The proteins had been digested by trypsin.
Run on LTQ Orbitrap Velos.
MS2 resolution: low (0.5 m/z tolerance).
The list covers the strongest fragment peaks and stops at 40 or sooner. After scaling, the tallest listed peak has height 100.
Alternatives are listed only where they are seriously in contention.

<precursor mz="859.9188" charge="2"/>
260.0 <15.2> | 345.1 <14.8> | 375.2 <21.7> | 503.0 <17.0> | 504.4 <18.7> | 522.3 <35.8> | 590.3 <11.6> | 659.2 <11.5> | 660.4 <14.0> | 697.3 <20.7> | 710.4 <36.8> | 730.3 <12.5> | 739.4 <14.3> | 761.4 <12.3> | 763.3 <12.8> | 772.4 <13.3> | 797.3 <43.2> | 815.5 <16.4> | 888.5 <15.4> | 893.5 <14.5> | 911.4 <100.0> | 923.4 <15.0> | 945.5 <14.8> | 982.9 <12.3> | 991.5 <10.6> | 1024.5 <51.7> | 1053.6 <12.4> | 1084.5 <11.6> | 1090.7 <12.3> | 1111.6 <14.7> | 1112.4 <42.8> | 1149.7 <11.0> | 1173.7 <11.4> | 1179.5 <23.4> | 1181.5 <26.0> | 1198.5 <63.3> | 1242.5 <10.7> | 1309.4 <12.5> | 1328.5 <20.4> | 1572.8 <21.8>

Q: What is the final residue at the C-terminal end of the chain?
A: That is lysine (K).

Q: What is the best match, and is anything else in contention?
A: ELFMSSLNSGMFDIK
Confidence: confident, 99%

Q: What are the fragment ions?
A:
| m/z | ion |
|---|---|
| 260.0 | y2 |
| 375.2 | y3 |
| 522.3 | y4 |
| 710.4 | y6 |
| 797.3 | y7 |
| 911.4 | y8 |
| 1024.5 | y9 |
| 1111.6 | y10 |
| 1198.5 | y11 |
| 893.5 | y8-H2O |
| 1181.5 | y11-NH3 |
| 590.3 | b5-H2O |
| 991.5 | b9-H2O |
| 1179.5 | b11-H2O |
| 1572.8 | b14 or y14-NH3 |

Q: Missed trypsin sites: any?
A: Zero missed sites.

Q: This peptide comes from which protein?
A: Eukaryotic_translation_initation_factor_4_gamma_p utative/GeneDB:LmjF.36.6060 (LDHU3_36.8370, A0A6J8FR34), residues 589 to 603 (other genes whose proteins hold it: 4).

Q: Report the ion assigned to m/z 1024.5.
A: m/z 1024.5 is y9: the last 9 residues (LNSGMFDIK), charge 1+.